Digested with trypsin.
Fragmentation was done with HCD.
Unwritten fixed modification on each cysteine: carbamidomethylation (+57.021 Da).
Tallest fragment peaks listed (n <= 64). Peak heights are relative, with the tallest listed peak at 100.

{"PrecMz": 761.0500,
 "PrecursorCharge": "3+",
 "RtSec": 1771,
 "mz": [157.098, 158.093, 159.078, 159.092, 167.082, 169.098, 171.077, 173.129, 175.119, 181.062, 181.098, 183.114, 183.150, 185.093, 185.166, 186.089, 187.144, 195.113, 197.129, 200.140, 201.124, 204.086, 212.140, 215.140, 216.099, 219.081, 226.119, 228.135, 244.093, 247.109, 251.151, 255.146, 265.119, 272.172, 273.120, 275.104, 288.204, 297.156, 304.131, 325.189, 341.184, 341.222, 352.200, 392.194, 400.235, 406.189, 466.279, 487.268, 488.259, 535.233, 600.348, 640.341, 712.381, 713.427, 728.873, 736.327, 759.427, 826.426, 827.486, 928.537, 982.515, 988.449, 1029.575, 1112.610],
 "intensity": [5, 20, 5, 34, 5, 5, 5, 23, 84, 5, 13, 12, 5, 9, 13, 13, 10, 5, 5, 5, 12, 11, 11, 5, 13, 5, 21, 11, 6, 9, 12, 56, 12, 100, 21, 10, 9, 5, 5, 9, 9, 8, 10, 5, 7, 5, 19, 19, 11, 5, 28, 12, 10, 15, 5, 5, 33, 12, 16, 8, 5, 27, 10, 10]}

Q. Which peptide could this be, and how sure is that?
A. ANKYDGSGQIAM(+15.99)TTNLLSQPR, 99%

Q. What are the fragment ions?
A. 175.119 (y1) | 272.172 (y2) | 400.235 (y3) | 487.268 (y4) | 600.348 (y5) | 713.427 (y6) | 827.486 (y7) | 928.537 (y8) | 1029.575 (y9) | 186.089 (b2) | 736.327 (b7) | 255.146 (y2-NH3) | 1112.610 (y10-CH4SO) | 297.156 (b3-NH3) | 158.093 (a2) | 173.129 (internal-LS-CO) | 183.114 (internal-LS-H2O) | 200.140 (internal-NL-CO) | 201.124 (internal-LS) | 216.099 (internal-TN) | 219.081 (internal-AM(+15.99)) | 226.119 (internal-QP) | 228.135 (internal-NL) | 273.120 (internal-SGQ) | 341.222 (internal-NLL)